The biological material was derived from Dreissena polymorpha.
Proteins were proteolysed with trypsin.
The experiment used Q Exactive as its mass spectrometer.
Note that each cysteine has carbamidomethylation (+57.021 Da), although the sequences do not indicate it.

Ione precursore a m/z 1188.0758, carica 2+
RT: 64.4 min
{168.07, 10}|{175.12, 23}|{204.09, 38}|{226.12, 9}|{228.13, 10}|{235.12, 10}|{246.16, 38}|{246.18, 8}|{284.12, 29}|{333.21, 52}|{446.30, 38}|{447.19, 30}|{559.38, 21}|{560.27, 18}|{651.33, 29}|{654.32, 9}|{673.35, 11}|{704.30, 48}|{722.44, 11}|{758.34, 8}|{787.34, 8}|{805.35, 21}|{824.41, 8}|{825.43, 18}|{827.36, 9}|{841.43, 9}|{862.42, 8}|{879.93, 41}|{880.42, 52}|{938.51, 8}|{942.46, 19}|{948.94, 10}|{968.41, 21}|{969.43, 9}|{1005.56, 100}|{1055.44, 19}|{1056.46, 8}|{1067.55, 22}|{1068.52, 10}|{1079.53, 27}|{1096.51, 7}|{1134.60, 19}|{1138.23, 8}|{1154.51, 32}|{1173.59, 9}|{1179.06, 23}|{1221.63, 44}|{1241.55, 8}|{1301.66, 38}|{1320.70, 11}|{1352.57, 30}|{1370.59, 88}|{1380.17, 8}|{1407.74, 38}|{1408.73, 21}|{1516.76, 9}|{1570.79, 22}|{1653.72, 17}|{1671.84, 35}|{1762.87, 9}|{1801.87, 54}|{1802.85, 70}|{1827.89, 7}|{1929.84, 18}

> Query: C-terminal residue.
K, that is, lysine.

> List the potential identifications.
KDGSCGVTYSVSEPGEYLISVK, 0.99

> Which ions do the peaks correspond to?
246.18: y2; 333.21: y3; 446.30: y4; 559.38: y5; 722.44: y6; 1005.56: y9; 1134.60: y10; 1221.63: y11; 1320.70: y12; 1407.74: y13; 1570.79: y14; 1671.84: y15; 704.30: b7; 805.35: b8; 968.41: b9; 1055.44: b10; 1154.51: b11; 1241.55: b12; 1370.59: b13; 1653.72: b16; 827.36: b16²⁺; 1929.84: b18; 226.12: b2-H2O; 284.12: b3-NH3; 787.34: b8-H2O; 1352.57: b13-H2O; 1056.46: b20-H2O²⁺; 1179.06: p-H2O²⁺; 447.19: int(PGEY); 560.27: int(PGEYL); 673.35: int(PGEYLI)

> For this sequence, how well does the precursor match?
Calculation gives m/z 1188.0754, hence an error of +0.3 ppm.